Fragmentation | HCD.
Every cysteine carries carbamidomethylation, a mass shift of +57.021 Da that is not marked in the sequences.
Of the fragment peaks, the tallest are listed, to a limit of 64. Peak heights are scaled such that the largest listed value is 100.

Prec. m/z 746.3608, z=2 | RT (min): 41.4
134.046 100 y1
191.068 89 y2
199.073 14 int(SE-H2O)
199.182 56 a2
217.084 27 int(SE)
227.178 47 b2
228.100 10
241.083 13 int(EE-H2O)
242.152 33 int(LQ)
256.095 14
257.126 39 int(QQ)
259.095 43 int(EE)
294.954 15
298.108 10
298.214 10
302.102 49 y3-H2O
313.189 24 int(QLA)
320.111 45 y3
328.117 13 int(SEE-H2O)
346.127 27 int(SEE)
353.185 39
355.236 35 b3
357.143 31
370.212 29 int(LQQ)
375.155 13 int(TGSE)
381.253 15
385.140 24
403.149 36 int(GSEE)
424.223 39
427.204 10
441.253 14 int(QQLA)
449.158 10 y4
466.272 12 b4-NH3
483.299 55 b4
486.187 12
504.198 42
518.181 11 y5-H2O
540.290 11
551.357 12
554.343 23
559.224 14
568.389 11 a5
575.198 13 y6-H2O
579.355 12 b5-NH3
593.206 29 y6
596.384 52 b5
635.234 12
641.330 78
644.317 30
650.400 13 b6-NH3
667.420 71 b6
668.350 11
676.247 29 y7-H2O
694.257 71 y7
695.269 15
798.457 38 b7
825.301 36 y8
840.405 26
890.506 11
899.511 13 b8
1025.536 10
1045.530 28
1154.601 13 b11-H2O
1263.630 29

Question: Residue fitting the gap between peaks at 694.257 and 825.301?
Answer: A residue mass of 131.040, that of methionine (M), matches the observed gap of 131.044.

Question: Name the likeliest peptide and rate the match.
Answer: {"LLQQLAMTGSEEGD": "high, 99%"}

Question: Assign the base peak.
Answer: The identity of the m/z 134.046 peak is y1: the last residue (D), charge 1+.

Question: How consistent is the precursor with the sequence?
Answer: Computed m/z 746.3534, giving +9.9 ppm error.

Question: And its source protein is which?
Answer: GTPase-activating protein and VPS9 domain-containing protein 1 (GAPVD1, Q14C86), residues 347 to 360.